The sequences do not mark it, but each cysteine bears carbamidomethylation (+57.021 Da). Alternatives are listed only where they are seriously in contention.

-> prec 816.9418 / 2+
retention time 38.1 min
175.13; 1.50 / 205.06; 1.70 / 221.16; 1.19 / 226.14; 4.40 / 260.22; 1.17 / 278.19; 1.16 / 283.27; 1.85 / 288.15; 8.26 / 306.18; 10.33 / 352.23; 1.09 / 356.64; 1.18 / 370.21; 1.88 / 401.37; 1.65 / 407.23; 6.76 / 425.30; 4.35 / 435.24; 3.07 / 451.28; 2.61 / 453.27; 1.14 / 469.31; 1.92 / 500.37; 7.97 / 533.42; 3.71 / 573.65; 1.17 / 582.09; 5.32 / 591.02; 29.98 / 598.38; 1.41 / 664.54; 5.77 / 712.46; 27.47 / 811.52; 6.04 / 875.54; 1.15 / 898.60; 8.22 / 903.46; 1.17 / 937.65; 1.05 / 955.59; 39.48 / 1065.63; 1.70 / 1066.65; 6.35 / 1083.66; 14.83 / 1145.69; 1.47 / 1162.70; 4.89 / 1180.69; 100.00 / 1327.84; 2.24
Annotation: y1 (175.13) | y3 (401.37) | y4 (500.37) | y6 (712.46) | y7 (811.52) | y8 (898.60) | y9 (955.59) | y10 (1083.66) | y11 (1180.69) | y11^2 (591.02) | y12^2 (664.54) | b3 (306.18) | b4 (453.27) | y10-18 (1065.63) | y10-17 (1066.65) | y10-18^2 (533.42) | y11-18 (1162.70) | y11-18^2 (582.09) | b4-18 (435.24) | b9-18 (903.46) | a3 (278.19) | a4 (425.30) | b3-18 or y2 (288.15)
Matches: {"FGTFPQGSVPDVLLR": "confident"}
Intensity explained: 90% | Measured neutral mass: 1631.869 Da | Order not fixed by the main ion series: F1-T3, P10-D11

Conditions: Sample details: run type: fraction series; organism: Candidatus Nanohaloarchaeum antarcticus with Halorubrum lacusprofundi (enrichment co-culture); material: cells (whole cell protein extract); extract: SDS-PAGE gel slice, in-gel trypsin digest; fraction: gel slice below 52 kDa. Protease for the digest: trypsin. Which instrument? Orbitrap Fusion Lumos. The fragment scans are low resolution (about ±0.5 m/z).